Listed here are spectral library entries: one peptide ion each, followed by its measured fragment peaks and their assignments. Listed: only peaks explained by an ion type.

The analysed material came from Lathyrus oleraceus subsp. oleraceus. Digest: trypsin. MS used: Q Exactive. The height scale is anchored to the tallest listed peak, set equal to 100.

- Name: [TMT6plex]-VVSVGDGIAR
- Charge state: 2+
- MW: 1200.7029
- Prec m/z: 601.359
Mass, RA (%), annotation
112.087, 5, imm R-NH3
143.118, 6, int(GI-CO)
158.092, 15, y_1-NH3
171.113, 4, int(GI)
175.119, 56, y_1
187.107, 4, int(VS)
229.130, 19, y_2-NH3
230.077, 3, int(GDG)
230.170, 100, whole tag
246.156, 5, y_2
301.244, 24, a_1
329.145, 5, int(VGDG)
329.238, 42, b_1
400.311, 4, a_2
416.262, 99, y_4
428.306, 26, b_2
487.342, 3, a_3
497.328, 7, b_3-H2O
515.340, 33, b_3
588.311, 8, y_6
596.399, 4, b_4-H2O
614.408, 9, b_4
671.430, 10, b_5
774.410, 16, y_8
786.456, 22, b_6
843.478, 43, b_7
873.481, 18, y_9
//
Match probability: 0.99

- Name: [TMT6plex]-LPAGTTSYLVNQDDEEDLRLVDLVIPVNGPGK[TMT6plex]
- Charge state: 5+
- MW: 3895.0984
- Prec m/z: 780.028
Mass, RA (%), annotation
136.076, 88, imm Y
169.134, 44, int(PV-CO)
185.165, 7, int(LV-CO)
197.128, 22, int(PV)
213.160, 5, int(LV)
229.118, 5, int(DL)
230.170, 43, whole tag
243.109, 6, int(NQ)
311.171, 20, int(PVN)
315.259, 13, a_1
328.187, 6, int(LVD)
343.254, 40, b_1
368.193, 10, int(PVNG)
376.276, 22, y_1
433.297, 43, y_2
484.289, 6, int(RLVD)
511.345, 17, b_3
530.350, 100, y_3
568.365, 28, b_4
587.372, 62, y_4
641.419, 9, a_5
651.403, 15, b_5-H2O
669.413, 28, b_5
684.388, 26, y_5-NH3
701.414, 50, y_5
752.453, 21, b_6-H2O
770.460, 12, b_6
783.454, 9, y_6-NH3
800.481, 9, y_6
839.483, 75, b_7-H2O
857.493, 36, b_7
880.510, 36, y_7-NH3
897.536, 63, y_7
992.556, 6, a_8
1002.546, 22, b_8-H2O
1020.557, 38, b_8
1133.639, 18, b_9
1232.712, 5, b_10
1337.669, 6, b_22 2+
//
Match probability: 0.99

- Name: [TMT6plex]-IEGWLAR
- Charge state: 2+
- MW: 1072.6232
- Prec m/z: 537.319
Mass, RA (%), annotation
112.087, 4, imm R-NH3
158.092, 17, y_1-NH3
175.119, 54, y_1
229.130, 8, y_2-NH3
230.170, 100, whole tag
246.155, 4, y_2
315.259, 16, a_1
343.254, 12, b_1
472.296, 18, b_2
529.318, 39, b_3
602.339, 25, y_5
687.403, 35, a_4
715.398, 36, b_4
731.384, 8, y_6
828.479, 10, b_5
1073.627, 45, prec
//
Match probability: 0.99

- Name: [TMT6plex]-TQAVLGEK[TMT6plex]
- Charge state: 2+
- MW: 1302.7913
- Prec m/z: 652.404
Mass, RA (%), annotation
230.170, 100, whole tag
303.223, 11, a_1
331.218, 18, b_1
376.275, 26, y_1
431.282, 7, a_2
441.267, 3, b_2-H2O
459.277, 23, b_2
502.319, 15, a_3
505.318, 8, y_2
530.314, 42, b_3
562.340, 34, y_3
601.387, 11, a_4
629.382, 43, b_4
643.893, 3, prec-NH3 2+
675.425, 28, y_4
742.465, 16, b_5
774.493, 11, y_5
799.486, 8, b_6
845.529, 13, y_6
928.526, 9, b_7
956.563, 3, y_7-NH3
973.591, 7, y_7
1303.800, 65, prec
//
Match probability: 0.99

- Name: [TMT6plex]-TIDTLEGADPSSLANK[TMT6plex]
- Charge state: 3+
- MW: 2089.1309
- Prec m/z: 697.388
Mass, RA (%), annotation
157.097, 14, int(PS-CO)
167.081, 18, int(PS-H2O)
185.092, 19, int(PS)
187.071, 9, int(EG)
213.087, 6, int(DP)
215.139, 6, int(TL)
230.170, 99, whole tag
244.093, 7, int(GAD)
254.113, 27, int(PSS-H2O)
272.124, 10, int(PSS)
303.223, 5, a_1
331.217, 26, b_1
376.275, 52, y_1
416.307, 7, a_2
444.301, 16, b_2
490.319, 67, y_2
559.329, 87, b_3
561.356, 97, y_3
632.382, 6, a_4
642.366, 26, b_4-H2O
660.376, 100, b_4
674.440, 20, y_4
745.465, 14, a_5
755.451, 9, b_5-H2O
761.472, 25, y_5
773.460, 56, b_5
848.504, 18, y_6
874.508, 5, a_6
902.502, 38, b_6
945.558, 26, y_7
959.524, 32, b_7
1002.565, 6, a_8
1030.562, 16, b_8
1145.590, 65, b_9
//
Match probability: 0.99

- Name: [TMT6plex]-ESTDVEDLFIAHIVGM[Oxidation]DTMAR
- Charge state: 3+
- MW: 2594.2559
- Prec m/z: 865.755
Mass, RA (%), annotation
110.072, 27, imm H
120.081, 26, imm F
175.119, 8, y_1
230.170, 35, whole tag
322.187, 8, int(IAH)
359.212, 7, b_1
377.197, 4, y_3
478.244, 22, y_4
547.298, 4, b_3
593.271, 3, y_5
662.319, 47, b_4
733.331, 16, y_7-CH4SO
761.388, 28, b_5
832.398, 36, y_8-CH4SO
890.430, 10, b_6
896.396, 5, y_8
945.482, 22, y_9-CH4SO
1005.457, 100, b_7
1082.541, 16, y_10-CH4SO
1118.542, 39, b_8
1153.578, 15, y_11-CH4SO
1237.616, 5, a_9
1265.610, 19, b_9
1378.697, 6, b_10
1449.734, 10, b_11
//
Match probability: 0.90